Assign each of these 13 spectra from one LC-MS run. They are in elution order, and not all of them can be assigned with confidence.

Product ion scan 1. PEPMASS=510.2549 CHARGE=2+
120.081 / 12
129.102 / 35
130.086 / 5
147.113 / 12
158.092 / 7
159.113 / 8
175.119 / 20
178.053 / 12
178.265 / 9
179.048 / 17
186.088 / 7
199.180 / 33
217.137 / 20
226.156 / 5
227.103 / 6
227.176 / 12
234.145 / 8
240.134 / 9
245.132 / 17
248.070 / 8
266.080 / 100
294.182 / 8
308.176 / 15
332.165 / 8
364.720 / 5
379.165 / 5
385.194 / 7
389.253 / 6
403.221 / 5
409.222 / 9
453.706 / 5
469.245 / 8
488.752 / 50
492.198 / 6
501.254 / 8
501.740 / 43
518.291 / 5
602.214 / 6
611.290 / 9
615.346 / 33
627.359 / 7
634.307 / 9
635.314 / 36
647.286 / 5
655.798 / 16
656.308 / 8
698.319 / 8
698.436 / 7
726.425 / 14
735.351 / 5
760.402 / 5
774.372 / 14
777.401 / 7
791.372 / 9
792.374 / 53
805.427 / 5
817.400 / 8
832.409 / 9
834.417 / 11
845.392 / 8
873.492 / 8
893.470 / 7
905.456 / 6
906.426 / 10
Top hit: unassigned
Neutral mass: 1018.495 Da

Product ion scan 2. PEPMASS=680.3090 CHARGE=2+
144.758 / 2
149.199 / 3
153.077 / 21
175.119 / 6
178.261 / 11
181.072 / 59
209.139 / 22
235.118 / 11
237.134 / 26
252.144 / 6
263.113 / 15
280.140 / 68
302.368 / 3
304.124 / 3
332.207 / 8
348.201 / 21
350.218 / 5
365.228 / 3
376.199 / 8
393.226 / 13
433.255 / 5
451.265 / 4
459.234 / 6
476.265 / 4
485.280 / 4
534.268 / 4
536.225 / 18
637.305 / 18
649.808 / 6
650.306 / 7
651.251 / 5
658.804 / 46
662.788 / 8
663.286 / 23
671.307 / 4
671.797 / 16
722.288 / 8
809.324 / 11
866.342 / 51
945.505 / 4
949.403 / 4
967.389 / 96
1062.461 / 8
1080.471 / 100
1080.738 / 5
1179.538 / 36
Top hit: [+43.0058]-HVLTGSADNSC[+57.0215]R
Probability correct: 0.85
Modified residues: carbamylation on the N-terminus and carbamidomethylation on C11
Theoretical neutral mass: 1358.5997 Da
Neutral mass: 1358.603 Da
Order not fixed by the main ion series: N9-C11
Peaks accounted for:
153.077,a_1
175.119,y_1
181.072,b_1
252.144,a_2
280.140,b_2
365.228,a_3
393.226,b_3
476.265,b_4-18
536.225,y_4
651.251,y_5
671.307,precursor-18(2+)
671.797,precursor-17(2+)
722.288,y_6
809.324,y_7
866.342,y_8
967.389,y_9
1062.461,y_10-18
1080.471,y_10
1179.538,y_11

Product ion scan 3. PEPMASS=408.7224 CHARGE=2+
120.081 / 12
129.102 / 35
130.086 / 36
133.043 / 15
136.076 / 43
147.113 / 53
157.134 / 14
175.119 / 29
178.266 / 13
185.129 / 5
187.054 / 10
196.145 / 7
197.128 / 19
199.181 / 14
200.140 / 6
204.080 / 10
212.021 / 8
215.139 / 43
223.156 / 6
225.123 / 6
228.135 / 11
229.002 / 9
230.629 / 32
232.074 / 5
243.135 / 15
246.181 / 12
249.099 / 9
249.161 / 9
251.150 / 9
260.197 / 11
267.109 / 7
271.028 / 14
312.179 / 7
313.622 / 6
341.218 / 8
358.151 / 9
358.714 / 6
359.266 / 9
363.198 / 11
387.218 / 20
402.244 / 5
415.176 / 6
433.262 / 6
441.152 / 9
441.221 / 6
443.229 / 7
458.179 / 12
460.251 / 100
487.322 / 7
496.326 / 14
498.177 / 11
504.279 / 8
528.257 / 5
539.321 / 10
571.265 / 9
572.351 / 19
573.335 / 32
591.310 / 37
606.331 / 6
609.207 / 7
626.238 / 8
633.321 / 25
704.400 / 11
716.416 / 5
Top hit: [+43.0058]-GGYHLVK
Probability correct: 0.70
Neutral mass: 815.430 Da
Peaks accounted for:
129.102,y_1-18
130.086,y_1-17
136.076,imm(Y)
147.113,y_1
246.181,y_2
358.151,internal GYH
358.714,y_6(2+)
359.266,y_3
458.179,b_4
496.326,y_4
571.265,b_5
716.416,y_6

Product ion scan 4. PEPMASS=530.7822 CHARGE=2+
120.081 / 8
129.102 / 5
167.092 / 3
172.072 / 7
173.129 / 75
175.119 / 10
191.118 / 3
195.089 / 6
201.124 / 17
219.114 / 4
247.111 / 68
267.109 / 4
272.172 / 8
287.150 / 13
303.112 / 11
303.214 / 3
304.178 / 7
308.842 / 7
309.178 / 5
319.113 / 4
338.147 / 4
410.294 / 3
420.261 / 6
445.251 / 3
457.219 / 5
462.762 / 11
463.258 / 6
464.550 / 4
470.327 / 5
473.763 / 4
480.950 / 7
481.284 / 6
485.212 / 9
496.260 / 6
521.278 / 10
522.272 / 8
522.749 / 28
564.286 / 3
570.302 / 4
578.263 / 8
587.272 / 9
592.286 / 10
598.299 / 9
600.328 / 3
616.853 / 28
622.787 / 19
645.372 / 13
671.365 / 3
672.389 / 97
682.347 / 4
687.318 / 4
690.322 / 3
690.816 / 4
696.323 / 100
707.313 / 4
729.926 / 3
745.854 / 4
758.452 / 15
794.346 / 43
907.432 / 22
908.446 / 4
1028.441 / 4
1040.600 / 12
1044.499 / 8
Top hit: NGMLLNDRK
Probability correct: 0.75
Neutral mass: 1059.550 Da
Peaks accounted for:
129.102,y_1-18
172.072,b_2
303.112,b_3
303.214,y_2
445.251,y_7(2+)
473.763,y_8(2+)
522.272,precursor-17(2+)
645.372,y_5
758.452,y_6

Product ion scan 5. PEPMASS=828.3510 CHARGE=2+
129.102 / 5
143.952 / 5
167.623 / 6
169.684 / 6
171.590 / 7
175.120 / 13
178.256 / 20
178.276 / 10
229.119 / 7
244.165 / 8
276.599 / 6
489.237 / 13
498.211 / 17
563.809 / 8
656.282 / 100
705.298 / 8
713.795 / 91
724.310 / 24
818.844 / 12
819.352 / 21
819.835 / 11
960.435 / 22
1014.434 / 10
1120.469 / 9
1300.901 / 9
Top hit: LDDSSC[+57.0215]PRPEC[+57.0215]YR at M+1
Probability correct: 0.99
Modified residues: carbamidomethylation on C6 and carbamidomethylation on C11
Theoretical neutral mass: 1653.6875 Da
Neutral mass: 1654.687 Da (M+1 peak)
Order not fixed by the main ion series: L1-D2, S4-C6, P7-R8, P9-E10, C11-Y12
Peaks accounted for:
175.120,y_1
229.119,b_2
489.237,y_7(2+)
498.211,y_3
656.282,y_10(2+)
713.795,y_11(2+)
724.310,y_5
818.844,precursor-18(2+)
819.352,precursor-17(2+)
960.435,y_7-17
1120.469,y_8-17

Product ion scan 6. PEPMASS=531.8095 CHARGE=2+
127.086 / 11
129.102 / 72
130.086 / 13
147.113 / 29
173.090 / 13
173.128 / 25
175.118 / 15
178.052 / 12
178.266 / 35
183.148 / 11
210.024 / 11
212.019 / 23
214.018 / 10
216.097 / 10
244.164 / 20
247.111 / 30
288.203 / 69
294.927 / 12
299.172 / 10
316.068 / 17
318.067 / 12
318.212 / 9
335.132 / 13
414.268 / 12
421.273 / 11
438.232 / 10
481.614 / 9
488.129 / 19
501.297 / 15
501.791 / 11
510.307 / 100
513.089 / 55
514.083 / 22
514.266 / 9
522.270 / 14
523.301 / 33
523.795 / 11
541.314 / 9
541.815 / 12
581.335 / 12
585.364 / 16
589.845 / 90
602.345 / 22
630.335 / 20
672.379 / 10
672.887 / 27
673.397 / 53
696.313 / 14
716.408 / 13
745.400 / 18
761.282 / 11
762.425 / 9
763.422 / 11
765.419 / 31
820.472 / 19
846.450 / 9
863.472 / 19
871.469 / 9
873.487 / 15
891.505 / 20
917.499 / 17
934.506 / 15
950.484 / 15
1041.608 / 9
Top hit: KAFMGPLK[+43.0058]K
Probability correct: 0.90
Modified residues: carbamylation on K8
Theoretical neutral mass: 1061.6056 Da
Neutral mass: 1061.604 Da
Order not fixed by the main ion series: G5-L7
Peaks accounted for:
129.102,y_1-18
130.086,y_1-17
147.113,y_1
318.212,y_2
414.268,y_3-17
523.301,precursor-17(2+)
585.364,y_5
716.408,y_6
745.400,b_7
846.450,y_7-17
863.472,y_7
917.499,y_8-17
934.506,y_8

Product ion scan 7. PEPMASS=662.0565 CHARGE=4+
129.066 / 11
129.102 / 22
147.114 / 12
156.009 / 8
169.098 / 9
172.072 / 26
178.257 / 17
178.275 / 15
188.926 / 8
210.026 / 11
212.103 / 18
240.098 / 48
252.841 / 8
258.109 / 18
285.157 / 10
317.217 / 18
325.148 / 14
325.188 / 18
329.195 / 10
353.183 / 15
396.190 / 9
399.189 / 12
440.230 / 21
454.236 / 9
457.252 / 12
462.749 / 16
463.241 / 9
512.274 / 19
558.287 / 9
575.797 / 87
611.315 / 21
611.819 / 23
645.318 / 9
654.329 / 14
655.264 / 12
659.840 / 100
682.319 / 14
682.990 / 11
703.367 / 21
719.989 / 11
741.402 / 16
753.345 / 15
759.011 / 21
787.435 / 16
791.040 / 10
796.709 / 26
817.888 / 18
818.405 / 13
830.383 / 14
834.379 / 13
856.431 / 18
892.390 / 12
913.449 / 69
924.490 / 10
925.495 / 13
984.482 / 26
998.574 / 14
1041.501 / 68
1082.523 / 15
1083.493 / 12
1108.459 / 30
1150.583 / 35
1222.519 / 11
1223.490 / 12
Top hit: EQLTEHN[+0.9840]GTDNSPAPEHNQEVGLK
Probability correct: 0.90
Modified residues: deamidation on N7
Theoretical neutral mass: 2644.2001 Da
Neutral mass: 2644.197 Da
Order not fixed by the main ion series: E1-Q2, T4-E5, H6-T9, D10-N11, P15-E16, N18-V21, G22-L23
Peaks accounted for:
129.102,y_1-18
147.114,y_1
169.098,internal PA
240.098,b_2-18
258.109,b_2
317.217,y_3
353.183,b_3-18
440.230,y_12(3+)
454.236,b_4-18
462.749,y_8(2+)
575.797,y_10(2+)
611.315,y_11(2+)
611.819,y_11(2+)+i
655.264,b_12-18(2+)
659.840,y_12(2+)
682.319,y_19(3+)
703.367,y_13(2+)
759.011,y_21(3+)
787.435,y_7
796.709,y_22(3+)
817.888,y_15(2+)
892.390,b_8-18
924.490,y_8
1108.459,b_10-18
1150.583,y_10
1223.490,b_11-17

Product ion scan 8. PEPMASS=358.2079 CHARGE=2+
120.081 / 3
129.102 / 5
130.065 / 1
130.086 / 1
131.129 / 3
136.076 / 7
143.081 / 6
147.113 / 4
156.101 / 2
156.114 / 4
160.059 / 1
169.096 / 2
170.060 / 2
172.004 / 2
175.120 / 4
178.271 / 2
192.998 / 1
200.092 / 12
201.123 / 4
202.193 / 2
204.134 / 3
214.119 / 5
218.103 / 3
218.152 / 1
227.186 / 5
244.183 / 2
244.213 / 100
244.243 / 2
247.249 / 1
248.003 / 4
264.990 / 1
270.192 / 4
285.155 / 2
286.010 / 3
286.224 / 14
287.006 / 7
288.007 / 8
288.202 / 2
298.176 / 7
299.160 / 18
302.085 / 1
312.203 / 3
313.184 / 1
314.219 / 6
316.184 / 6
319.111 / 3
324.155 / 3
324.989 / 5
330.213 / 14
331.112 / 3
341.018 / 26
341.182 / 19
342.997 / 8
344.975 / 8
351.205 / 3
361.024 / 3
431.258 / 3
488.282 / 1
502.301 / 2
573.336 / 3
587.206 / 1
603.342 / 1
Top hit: [+43.0058]-VAAVNAK
Probability correct: 0.40
Neutral mass: 714.401 Da
Peaks accounted for:
129.102,y_1-18
130.086,y_1-17
143.081,b_1
147.113,y_1
201.123,y_2-17
214.119,b_2
218.152,y_2
285.155,b_3
431.258,y_4
502.301,y_5
573.336,y_6

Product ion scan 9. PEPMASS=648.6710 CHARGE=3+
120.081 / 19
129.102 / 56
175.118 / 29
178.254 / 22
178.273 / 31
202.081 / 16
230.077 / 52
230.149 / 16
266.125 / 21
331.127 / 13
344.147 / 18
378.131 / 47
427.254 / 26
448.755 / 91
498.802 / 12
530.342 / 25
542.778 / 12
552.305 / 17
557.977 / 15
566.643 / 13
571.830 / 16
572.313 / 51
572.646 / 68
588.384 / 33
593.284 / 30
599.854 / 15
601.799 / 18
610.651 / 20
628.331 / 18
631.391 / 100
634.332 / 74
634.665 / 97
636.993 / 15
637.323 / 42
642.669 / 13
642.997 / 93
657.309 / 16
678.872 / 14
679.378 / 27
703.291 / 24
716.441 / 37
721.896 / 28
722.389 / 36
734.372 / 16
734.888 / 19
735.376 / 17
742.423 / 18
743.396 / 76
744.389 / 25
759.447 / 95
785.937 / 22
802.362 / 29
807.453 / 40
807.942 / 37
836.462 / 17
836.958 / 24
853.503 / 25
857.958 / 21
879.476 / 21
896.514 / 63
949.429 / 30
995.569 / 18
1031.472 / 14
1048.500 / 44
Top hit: NDTKEDVFVHQTAIK[+43.0058]R
Probability correct: 0.90
Modified residues: carbamylation on K15
Theoretical neutral mass: 1942.9861 Da
Neutral mass: 1942.991 Da
Order not fixed by the main ion series: N1-D2, A13-K15
Peaks accounted for:
120.081,imm(F)
175.118,y_1
202.081,a_2
230.077,b_2
230.149,internal TK
266.125,internal HQ
331.127,b_3
344.147,internal EDV
448.755,y_7(2+)
530.342,y_4
571.830,y_9(2+)
572.313,y_14(3+)
572.646,y_14(3+)+i
593.284,b_10(2+)
631.391,y_5
642.669,precursor-18(3+)
642.997,precursor-17(3+)
657.309,b_11(2+)
678.872,y_11(2+)
703.291,b_6
734.888,y_12-17(2+)
742.423,y_6-17
743.396,y_12(2+)
759.447,y_6
802.362,b_7
807.453,y_13(2+)
857.958,y_14(2+)
879.476,y_7-17
896.514,y_7
949.429,b_8
995.569,y_8
1031.472,b_9-17
1048.500,b_9

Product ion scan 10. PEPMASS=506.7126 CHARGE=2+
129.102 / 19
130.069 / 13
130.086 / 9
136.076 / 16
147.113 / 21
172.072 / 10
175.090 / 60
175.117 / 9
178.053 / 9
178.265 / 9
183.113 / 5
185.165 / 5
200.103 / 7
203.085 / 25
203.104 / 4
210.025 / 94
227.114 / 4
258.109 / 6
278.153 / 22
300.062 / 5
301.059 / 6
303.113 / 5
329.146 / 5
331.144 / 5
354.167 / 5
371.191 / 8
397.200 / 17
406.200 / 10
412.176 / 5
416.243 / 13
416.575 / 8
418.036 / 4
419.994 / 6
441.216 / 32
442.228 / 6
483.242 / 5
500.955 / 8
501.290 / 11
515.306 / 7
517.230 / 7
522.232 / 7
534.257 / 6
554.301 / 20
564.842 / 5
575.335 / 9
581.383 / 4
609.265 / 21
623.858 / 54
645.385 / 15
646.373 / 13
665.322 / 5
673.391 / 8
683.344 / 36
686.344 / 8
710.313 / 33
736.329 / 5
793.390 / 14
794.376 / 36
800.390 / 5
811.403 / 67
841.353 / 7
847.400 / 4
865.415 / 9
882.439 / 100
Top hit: [+43.0058]-GAMTSSMER
Probability correct: 0.35
Neutral mass: 1011.411 Da
Peaks accounted for:
172.072,b_2
175.117,y_1
303.113,b_3
412.176,y_7-18(2+)
522.232,y_4
609.265,y_5
710.313,y_6
841.353,y_7

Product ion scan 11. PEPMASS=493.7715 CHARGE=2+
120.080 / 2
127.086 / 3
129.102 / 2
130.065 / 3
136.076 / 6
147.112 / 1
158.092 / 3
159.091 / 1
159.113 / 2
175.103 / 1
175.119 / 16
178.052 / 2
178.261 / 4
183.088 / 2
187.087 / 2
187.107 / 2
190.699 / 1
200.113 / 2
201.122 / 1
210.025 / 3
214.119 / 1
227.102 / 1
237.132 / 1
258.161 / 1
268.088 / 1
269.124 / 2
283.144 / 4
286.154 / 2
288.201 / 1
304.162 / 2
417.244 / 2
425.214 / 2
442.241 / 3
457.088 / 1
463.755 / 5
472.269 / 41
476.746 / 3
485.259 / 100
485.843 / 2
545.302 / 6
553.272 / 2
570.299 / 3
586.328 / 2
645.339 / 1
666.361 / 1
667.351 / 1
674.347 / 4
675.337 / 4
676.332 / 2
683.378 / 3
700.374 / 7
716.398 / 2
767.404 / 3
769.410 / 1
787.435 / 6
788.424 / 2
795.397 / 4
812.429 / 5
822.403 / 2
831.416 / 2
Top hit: [+43.0058]-RLEQLER
Probability correct: 0.90
Modified residues: carbamylation on the N-terminus
Theoretical neutral mass: 985.5305 Da
Neutral mass: 985.528 Da
Order not fixed by the main ion series: none
Peaks accounted for:
158.092,y_1-17
175.119,y_1
200.113,b_1
286.154,y_2-18
304.162,y_2
417.244,y_3
425.214,b_3-17
442.241,b_3
485.259,precursor-17(2+)
545.302,y_4
553.272,b_4-17
570.299,b_4
666.361,b_5-17
674.347,y_5
683.378,b_5
769.410,y_6-18
787.435,y_6
795.397,b_6-17
812.429,b_6

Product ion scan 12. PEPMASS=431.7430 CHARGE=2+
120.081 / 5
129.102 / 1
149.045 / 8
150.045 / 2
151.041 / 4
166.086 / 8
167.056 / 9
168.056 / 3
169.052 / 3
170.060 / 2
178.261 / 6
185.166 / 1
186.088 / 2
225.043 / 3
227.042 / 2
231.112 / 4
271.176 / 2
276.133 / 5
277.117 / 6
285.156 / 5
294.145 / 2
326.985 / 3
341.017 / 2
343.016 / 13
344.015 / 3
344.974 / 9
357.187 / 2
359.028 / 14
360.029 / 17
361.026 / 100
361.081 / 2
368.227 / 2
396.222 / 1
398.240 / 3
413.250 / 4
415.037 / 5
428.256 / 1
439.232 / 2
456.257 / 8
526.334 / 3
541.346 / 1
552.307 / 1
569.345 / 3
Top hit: K[+43.0058]GQVIQF
Probability correct: 0.20
Other possibilities: [+43.0058]-KGQVIQF, probability 0.15
Neutral mass: 861.471 Da
Peaks accounted for (first sequence):
120.081,imm(F)
166.086,y_1
276.133,y_2-18
277.117,y_2-17
294.145,y_2
357.187,b_3
439.232,b_4-17
456.257,b_4
541.346,a_5
569.345,b_5

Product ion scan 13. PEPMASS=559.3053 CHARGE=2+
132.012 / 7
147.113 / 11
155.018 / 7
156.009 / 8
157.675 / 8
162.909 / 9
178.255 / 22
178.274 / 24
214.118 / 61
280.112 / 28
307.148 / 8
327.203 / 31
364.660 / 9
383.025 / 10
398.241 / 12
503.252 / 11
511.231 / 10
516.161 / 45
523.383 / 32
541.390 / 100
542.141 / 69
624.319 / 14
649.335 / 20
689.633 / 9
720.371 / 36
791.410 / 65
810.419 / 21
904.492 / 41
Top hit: [+43.0058]-AVLAANGSMLK
Probability correct: 0.80
Neutral mass: 1116.596 Da
Peaks accounted for:
147.113,y_1
214.118,b_2
327.203,b_3
398.241,b_4
649.335,y_6
720.371,y_7
791.410,y_8
904.492,y_9

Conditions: The sample was prepared from Mus musculus. The sample: material: testis; time: 4 weeks postnatal; extract: 80S ribosome (monosome) proteins. Protease: trypsin. Note that the data were acquired on Orbitrap Fusion Lumos with HCD fragmentation.